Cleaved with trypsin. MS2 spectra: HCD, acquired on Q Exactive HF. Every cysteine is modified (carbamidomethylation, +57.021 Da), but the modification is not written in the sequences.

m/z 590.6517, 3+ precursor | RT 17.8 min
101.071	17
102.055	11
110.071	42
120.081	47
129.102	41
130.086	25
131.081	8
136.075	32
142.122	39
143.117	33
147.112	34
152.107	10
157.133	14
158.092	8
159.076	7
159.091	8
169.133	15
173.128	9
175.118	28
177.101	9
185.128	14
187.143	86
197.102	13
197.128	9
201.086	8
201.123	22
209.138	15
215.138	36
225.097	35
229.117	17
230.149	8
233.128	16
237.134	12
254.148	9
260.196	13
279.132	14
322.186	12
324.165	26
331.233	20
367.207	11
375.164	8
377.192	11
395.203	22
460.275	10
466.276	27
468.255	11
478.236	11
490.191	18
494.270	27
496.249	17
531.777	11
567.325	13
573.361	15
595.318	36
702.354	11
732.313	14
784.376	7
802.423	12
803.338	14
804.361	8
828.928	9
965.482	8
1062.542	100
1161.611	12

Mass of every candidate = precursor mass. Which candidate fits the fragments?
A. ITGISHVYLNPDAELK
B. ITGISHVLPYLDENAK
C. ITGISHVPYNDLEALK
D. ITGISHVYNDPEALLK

Answer C: ITGISHVPYNDLEALK.

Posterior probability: 99%
Peaks accounted for: 102.06 (Imm-E) | 110.07 (Imm-H) | 129.10 (y1-H2O) | 130.09 (y1-NH3) | 136.08 (Imm-Y) | 147.11 (y1) | 187.14 (a2) | 197.13 (b2-H2O) | 215.14 (b2) | 254.15 (b3-H2O) | 260.20 (y2) | 324.17 (int. SHV) | 331.23 (y3) | 375.16 (int. PYN) | 395.20 (int. GISH) | 460.28 (y4) | 490.19 (int. PYND) | 531.78 (y9++) | 573.36 (y5) | 732.31 (int. PYNDLE) | 802.42 (y7) | 828.93 (y15++) | 965.48 (y8) | 1062.54 (y9) | 1161.61 (y10)